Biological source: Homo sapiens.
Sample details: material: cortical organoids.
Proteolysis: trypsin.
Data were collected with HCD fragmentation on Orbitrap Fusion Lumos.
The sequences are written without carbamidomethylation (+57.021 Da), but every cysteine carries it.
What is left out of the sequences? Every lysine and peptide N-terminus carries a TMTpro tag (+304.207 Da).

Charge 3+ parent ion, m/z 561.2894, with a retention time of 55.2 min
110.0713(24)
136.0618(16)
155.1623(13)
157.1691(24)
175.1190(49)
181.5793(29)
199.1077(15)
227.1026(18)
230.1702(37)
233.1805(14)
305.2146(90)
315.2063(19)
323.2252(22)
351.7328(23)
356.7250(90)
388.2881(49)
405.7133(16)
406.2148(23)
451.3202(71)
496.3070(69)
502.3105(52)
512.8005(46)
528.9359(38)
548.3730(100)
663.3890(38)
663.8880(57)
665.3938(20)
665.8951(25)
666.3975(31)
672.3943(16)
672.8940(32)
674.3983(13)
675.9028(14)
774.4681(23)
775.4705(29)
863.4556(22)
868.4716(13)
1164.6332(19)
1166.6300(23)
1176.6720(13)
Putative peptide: VS(+79.97)RT(+79.97)PEPK, very strong
Modified residues: phosphorylation on S2 and phosphorylation on T4; Molecular formula: C55[13C]14H120N14[15N]4O25P2; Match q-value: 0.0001; Protein match: Serine/arginine repetitive matrix protein 1 (SRRM1, Q8IYB3); Position in protein: 724-731; Organism: Homo sapiens; Observed mass: 1680.846 Da; Residues the ladder does not order: V1-T4, P5-E6
Annotation: 451.3202 = y1, 548.3730 = y2, 774.4681 = y4, 315.2063 = b3-H3PO4²⁺, 405.7133 = b4-H3PO4²⁺, 305.2146 = intact tag